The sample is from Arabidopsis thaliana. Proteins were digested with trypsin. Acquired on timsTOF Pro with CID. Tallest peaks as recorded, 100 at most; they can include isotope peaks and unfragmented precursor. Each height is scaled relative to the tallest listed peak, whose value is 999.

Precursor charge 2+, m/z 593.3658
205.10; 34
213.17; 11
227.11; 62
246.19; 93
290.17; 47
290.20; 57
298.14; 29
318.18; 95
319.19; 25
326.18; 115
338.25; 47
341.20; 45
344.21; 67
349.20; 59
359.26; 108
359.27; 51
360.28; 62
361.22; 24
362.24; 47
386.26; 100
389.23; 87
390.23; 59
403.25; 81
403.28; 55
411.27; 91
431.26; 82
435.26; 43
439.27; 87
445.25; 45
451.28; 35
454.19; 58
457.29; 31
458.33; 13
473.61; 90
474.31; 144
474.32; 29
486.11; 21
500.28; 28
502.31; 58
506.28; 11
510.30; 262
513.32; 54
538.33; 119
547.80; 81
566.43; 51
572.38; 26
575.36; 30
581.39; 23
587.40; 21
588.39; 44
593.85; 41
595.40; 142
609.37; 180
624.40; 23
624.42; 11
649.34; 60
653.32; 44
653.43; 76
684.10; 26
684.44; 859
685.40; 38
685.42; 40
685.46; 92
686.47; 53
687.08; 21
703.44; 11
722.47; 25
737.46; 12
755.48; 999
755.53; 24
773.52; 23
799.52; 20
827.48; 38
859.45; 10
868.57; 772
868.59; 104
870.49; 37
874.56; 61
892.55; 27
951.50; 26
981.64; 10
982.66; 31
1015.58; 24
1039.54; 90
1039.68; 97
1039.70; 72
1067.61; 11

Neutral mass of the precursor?
1184.717 Da [(m/z − 1.00728) × 2].

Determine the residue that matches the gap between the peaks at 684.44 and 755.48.
The residue matching the gap of 71.04 is alanine (A), residue mass 71.04.

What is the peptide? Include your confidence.
FGILAPEVLVK (0.99)

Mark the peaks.
y2 246.19
y3 359.26
y4 458.33
y6 684.44
y7 755.48
y8 868.57
y9 981.64
b2 205.10
b3 318.18
b4 431.26
b5 502.31
b8 827.48
y7-H2O 737.46
a4 403.28
int(APE) 298.14
int(PEV) 326.18
int(PEVLV) 538.33
b3 M+1 319.19

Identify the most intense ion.
The identity of the m/z 755.48 peak is y7: the last 7 residues (APEVLVK), charge 1+.

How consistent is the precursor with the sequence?
+0.1 ppm, based on a calculated m/z of 593.3657.

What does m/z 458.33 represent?
Peak m/z 458.33 -> y4: the last 4 residues (VLVK), charge 1+.

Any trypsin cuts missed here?
Missed sites: 0.